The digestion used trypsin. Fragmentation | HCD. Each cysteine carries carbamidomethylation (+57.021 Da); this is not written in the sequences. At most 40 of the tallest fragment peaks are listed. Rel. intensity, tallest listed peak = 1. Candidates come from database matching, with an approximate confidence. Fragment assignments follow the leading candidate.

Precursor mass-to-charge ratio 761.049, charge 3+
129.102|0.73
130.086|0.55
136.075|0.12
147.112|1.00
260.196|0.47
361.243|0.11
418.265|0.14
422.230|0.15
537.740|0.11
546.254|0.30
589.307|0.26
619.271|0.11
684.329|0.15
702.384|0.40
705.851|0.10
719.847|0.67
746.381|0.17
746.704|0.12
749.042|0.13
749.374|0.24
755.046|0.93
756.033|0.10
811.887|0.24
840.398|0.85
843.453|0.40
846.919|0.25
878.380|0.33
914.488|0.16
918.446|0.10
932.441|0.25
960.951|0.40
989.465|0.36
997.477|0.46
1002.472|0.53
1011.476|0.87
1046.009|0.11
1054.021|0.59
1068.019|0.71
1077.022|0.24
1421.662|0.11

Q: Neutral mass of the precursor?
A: That works out to 2280.125 Da: (m/z − 1.00728) × 3.

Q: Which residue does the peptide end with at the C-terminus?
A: K = lysine.

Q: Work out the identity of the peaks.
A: 147.112 = y1 | 260.196 = y2 | 361.243 = y3 | 418.265 = y4 | 843.453 = y9 | 422.230 = y9²⁺ | 914.488 = y10 | 702.384 = y14²⁺ | 846.919 = y16²⁺ | 589.307 = b5 | 878.380 = b7 | 546.254 = b9²⁺ | 684.329 = b11²⁺ | 719.847 = b12²⁺ | 811.887 = b14²⁺ | 840.398 = b15²⁺ | 932.441 = b17²⁺ | 960.951 = b18²⁺ | 1011.476 = b19²⁺ | 1068.019 = b20²⁺ | 129.102 = y1-H2O | 130.086 = y1-NH3 | 537.740 = b9-NH3²⁺ | 619.271 = b10-NH3²⁺ | 1421.662 = b12-NH3 | 1002.472 = b19-H2O²⁺ | 755.046 = precursor-H2O³⁺ | 136.075 = imm(Y)

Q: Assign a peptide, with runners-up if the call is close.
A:
1) VAFRDCEGRYLAPSGPSGTLK [99%]

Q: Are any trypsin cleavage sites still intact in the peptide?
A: 2, on the C-terminal side of R4 and R9.

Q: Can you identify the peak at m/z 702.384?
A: The annotation at m/z 702.384 is y14²⁺, which stands for the last 14 residues (GRYLAPSGPSGTLK), charge 2+.